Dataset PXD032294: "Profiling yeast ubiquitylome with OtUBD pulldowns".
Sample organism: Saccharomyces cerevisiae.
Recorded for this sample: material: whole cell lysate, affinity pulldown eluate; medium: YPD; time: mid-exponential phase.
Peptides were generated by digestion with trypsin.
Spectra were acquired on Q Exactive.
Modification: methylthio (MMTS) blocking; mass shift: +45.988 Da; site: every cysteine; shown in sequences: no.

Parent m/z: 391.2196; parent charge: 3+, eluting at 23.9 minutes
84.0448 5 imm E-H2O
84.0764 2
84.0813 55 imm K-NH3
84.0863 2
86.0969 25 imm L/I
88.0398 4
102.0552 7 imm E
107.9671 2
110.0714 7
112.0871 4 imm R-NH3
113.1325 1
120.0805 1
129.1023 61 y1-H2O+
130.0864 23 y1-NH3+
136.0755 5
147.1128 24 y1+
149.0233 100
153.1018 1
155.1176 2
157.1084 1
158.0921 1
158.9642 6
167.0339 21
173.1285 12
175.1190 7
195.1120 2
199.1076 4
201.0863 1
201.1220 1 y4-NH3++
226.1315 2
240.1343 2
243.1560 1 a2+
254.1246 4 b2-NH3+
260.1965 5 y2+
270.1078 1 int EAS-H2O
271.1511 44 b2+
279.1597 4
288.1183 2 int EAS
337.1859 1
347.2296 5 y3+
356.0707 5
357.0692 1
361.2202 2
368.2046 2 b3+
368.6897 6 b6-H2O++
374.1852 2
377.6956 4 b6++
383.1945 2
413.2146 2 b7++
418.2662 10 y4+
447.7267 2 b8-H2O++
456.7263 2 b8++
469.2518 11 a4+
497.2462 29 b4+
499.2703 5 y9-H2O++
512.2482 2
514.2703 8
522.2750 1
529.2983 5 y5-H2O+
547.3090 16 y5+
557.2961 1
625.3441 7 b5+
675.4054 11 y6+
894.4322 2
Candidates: {"RNPEKEASIK": "99%"}
Modified residues: none; Calculated mass: 1170.6357 Da; Mass error: +1.1 ppm; Share of listed intensity explained: 63%; Backbone bonds with an ion: 8 of 9; Protein: Phosphoglucomutase 1 (PGM1, P33401); Residues: 411-420; Taxon: Saccharomyces cerevisiae; Neutral mass: 1170.637 Da